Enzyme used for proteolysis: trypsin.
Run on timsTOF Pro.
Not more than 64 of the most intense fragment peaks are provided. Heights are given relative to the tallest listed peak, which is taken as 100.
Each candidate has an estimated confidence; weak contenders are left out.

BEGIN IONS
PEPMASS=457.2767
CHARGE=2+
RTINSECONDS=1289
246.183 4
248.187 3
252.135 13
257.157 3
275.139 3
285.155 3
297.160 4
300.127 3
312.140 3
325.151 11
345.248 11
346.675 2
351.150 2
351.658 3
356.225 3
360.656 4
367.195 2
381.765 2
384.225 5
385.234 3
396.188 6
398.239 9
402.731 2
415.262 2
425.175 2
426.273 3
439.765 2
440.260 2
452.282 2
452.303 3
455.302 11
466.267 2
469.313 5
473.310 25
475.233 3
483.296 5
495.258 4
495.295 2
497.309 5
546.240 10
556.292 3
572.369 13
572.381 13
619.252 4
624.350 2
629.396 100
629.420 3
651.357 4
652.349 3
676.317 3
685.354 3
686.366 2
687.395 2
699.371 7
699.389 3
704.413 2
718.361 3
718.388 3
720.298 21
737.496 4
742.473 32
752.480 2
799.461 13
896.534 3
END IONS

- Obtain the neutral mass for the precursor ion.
  Applying (m/z − 1.00728) × 2 yields 912.539 Da.

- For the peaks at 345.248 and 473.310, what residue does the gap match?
  The residue matching the gap of 128.062 is glutamine (Q), residue mass 128.059.

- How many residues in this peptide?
  It has 9 residues.

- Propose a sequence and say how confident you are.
  GNLGVQVVK
P(correct): 99%

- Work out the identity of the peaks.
  246.183 [y2], 345.248 [y3], 473.310 [y4], 572.381 [y5], 629.396 [y6], 742.473 [y7], 285.155 [b3], 325.151 [b4-NH3], 651.357 [b7-NH3], 257.157 [a3], 384.225 [int NLGV], 398.239 [int LGVQ], 426.273 [int VQVV]

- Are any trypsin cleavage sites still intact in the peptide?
  No missed sites.